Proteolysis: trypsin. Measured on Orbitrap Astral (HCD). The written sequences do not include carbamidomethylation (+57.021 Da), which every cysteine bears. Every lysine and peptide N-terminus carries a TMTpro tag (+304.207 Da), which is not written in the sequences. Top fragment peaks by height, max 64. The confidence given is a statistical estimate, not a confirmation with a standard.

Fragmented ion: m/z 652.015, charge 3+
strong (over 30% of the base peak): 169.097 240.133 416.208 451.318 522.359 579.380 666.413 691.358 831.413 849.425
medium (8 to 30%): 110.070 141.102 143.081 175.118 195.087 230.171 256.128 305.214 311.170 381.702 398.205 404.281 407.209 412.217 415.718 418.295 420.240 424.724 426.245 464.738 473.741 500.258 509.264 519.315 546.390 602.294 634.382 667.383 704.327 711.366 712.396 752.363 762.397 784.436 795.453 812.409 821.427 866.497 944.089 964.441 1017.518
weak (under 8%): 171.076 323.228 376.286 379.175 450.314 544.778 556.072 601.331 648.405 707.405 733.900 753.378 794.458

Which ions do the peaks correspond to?
y1 at 451.318, y2 at 522.359, y3 at 579.380, y4 at 666.413, y5 at 795.453, y6 at 866.497, b1 at 404.281, b2 at 519.315, b4 at 691.358, b5 at 762.397, b6 at 849.425, b8 at 1017.518, y4-18 at 648.405, b6-18 at 831.413, a1 at 376.286, int(PA-28) at 141.102, int(AA) at 143.081, int(PA) at 169.097, int(PAA) at 240.133, int(ASP) at 256.128, int(PAAA) at 311.170, cleaved tag at 305.214

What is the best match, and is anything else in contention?
VN(deam)GDASPAAAESGAK [confident]

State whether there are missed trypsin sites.
No, none.